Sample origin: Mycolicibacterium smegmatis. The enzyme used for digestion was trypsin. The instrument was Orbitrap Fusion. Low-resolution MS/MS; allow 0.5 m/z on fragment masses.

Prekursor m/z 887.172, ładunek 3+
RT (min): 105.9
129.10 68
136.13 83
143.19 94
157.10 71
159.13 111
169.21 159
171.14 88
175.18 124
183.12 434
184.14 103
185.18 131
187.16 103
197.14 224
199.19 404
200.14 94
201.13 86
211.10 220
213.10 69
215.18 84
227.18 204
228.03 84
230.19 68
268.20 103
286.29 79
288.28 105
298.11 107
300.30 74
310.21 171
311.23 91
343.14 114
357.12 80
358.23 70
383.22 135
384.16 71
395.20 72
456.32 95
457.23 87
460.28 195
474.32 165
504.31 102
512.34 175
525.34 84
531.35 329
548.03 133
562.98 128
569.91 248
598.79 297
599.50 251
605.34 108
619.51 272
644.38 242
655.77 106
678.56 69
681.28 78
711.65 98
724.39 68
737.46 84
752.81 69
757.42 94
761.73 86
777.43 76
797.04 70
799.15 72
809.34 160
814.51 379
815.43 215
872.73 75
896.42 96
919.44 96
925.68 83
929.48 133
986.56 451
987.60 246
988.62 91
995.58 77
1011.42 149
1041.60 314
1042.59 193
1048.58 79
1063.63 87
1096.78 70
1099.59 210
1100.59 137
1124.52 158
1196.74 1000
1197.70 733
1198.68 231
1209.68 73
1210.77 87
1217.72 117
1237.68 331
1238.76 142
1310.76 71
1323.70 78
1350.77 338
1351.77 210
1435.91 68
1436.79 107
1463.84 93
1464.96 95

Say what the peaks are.
y4	460.28
y5	531.35
y6	644.38
y7	757.42
y8	814.51
y9	929.48
y10	986.56
y11	1099.59
y12	1196.74
y12^2+	598.79
y15^2+	761.73
y19^2+	995.58
b2	227.18
b3	298.11
b9	1041.60
b10^2+	569.91
b11	1237.68
b11^2+	619.51
b12	1350.77
b13	1463.84
a2	199.19
a11	1209.68
y8 isotope	815.43
y10 isotope	987.60
b9 isotope	1042.59
y12 isotope	1197.70
b11 isotope	1238.76
b12 isotope	1351.77
b13 isotope	1464.96

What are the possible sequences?
- LIAEDERLTPVLIPLGDGLLAAVRD | 98%

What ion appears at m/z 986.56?
m/z 986.56 is y10: the last 10 residues (GDGLLAAVRD), charge 1+.

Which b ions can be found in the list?
b2, b3, b9, b10, b11, b12 and b13.

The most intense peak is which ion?
m/z: 1196.74 | Ion: y12 | Description: the last 12 residues (PLGDGLLAAVRD), charge 1+

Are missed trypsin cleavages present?
It contains 2, located after R7 and R24.